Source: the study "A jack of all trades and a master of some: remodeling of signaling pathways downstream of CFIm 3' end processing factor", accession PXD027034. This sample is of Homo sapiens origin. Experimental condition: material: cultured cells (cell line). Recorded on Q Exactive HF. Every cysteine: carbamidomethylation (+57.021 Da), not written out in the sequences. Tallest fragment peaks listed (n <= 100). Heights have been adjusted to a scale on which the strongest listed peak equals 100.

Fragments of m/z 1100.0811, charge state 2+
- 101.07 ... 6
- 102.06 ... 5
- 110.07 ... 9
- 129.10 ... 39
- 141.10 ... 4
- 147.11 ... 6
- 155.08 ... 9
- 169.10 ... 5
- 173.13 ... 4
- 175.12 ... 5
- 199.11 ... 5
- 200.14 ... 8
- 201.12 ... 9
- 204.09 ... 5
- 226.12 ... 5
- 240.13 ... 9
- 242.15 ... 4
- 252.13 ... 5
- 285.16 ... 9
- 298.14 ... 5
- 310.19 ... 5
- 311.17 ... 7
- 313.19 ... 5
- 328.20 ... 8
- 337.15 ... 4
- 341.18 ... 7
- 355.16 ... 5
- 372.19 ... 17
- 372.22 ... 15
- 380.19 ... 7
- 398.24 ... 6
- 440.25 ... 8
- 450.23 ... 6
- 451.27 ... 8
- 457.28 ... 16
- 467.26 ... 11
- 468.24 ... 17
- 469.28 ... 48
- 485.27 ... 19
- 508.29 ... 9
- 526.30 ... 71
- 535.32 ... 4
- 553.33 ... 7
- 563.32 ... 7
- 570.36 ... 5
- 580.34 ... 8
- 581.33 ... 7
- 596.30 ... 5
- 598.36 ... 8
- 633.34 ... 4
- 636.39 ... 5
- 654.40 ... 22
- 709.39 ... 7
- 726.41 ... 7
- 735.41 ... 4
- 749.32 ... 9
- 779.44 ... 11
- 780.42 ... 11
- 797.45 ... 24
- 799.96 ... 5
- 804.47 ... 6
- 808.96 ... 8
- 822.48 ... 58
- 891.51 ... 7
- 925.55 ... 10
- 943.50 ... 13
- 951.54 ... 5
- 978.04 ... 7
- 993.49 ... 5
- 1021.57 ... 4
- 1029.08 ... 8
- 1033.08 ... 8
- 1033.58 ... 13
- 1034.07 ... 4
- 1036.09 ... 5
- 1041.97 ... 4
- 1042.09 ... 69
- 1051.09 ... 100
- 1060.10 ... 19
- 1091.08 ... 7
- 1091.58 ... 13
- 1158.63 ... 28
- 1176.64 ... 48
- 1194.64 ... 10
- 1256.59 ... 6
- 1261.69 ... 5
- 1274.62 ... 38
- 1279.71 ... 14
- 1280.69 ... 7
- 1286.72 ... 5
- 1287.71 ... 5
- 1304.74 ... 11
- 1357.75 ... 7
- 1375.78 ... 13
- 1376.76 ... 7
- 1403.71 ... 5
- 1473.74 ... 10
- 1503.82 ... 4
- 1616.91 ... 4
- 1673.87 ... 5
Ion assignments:
- 147.11: y1
- 372.22: y3
- 469.28: y4
- 526.30: y5
- 654.40: y6
- 822.48: y8
- 1274.62: y12
- 1473.74: y14
- 201.12: b2
- 372.19: b4
- 485.27: b5
- 598.36: b6
- 726.41: b7
- 797.45: b8
- 925.55: b9
- 1673.87: b16
- 129.10: y1-H2O
- 451.27: y4-H2O
- 891.51: y9-H3PO4
- 1176.64: y12-H3PO4
- 1256.59: y12-H2O
- 1304.74: y13-H3PO4
- 1375.78: y14-H3PO4
- 1503.82: y15-H3PO4
- 1616.91: y16-H3PO4
- 808.96: y16-H3PO4^2
- 240.13: b3-H2O
- 355.16: b4-NH3
- 467.26: b5-H2O
- 468.24: b5-NH3
- 580.34: b6-H2O
- 581.33: b6-NH3
- 709.39: b7-NH3
- 779.44: b8-H2O
- 780.42: b8-NH3
- 1279.71: b13-H3PO4
- 1376.76: b14-H3PO4
- 978.04: b20-H3PO4^2
- 173.13: a2
- 457.28: a5
- 570.36: a6
- 1051.09: parent-H3PO4^2
- 1091.08: parent-H2O^2
- 141.10: int. PA-CO
- 155.08: int. GP
- 169.10: int. PA
- 199.11: int. PT
- 200.14: int. AK
- 226.12: int. PQ
- 242.15: int. LQ
- 252.13: int. GPP
- 285.16: int. LGN
- 313.19: int. LQA
- 328.20: int. QAK
- 380.19: int. GPPQ
- 398.24: int. LGNI
- 101.07: immonium Q
- 1091.58: parent-H2O^2 isotope
Potential peptides:
1. SLGNILQAKPTSS(ph)PAKGPPQK, probability 95%
PTMs: phosphorylation on S13; Calculated monoisotopic mass: 2198.1460 Da; Taxon: Homo sapiens; Observed mass: 2198.148 Da; Order not fixed by the main ion series: S1-L2, G3-N4, P10-S13, P14-A15, P19-Q20